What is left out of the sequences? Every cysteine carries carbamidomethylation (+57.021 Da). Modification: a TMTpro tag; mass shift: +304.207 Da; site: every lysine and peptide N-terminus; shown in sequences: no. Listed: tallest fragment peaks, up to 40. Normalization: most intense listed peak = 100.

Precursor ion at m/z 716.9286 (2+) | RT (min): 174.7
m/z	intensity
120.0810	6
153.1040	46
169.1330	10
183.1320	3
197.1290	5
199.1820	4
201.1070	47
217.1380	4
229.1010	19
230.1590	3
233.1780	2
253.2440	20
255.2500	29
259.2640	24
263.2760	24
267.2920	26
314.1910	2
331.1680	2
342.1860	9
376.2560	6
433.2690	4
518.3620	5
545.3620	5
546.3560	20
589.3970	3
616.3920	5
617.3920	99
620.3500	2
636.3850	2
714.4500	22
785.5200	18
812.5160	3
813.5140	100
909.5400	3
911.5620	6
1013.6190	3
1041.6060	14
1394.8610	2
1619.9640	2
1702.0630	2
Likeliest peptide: AGLAPVPMIIF
Confidence in the match: 99%
Modified residues: only the fixed ones
Formula: C63[13C]7H114N12[15N]2O15S
Precursor mass error: -4.0 ppm
Explained intensity: 63%
Bond coverage: 7 of 10
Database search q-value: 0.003
Organism: Cricetulus griseus
Termini: one end was not made by the enzyme
Fragment annotation: 620.35 (y5), 376.26 (b1), 433.27 (b2), 546.36 (b3), 617.39 (b4), 714.45 (b5), 813.51 (b6), 1041.61 (b8), 518.36 (a3), 589.40 (a4), 785.52 (a6), 169.13 (internal-PV-CO), 197.13 (internal-PV), 201.11 (internal-PM-CO), 229.10 (internal-PM), 342.19 (internal-PMI), 120.08 (imm. F)

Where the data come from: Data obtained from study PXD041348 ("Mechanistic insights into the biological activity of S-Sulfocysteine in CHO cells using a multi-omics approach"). The sample was prepared from Cricetulus griseus. The sample: run type: fraction series; strain: CHO-K1 GS; material: cells; extract: tryptic peptides, high pH reversed-phase fraction; fraction: fraction 4. Digestion: trypsin. Instrument for these spectra: timsTOF Pro.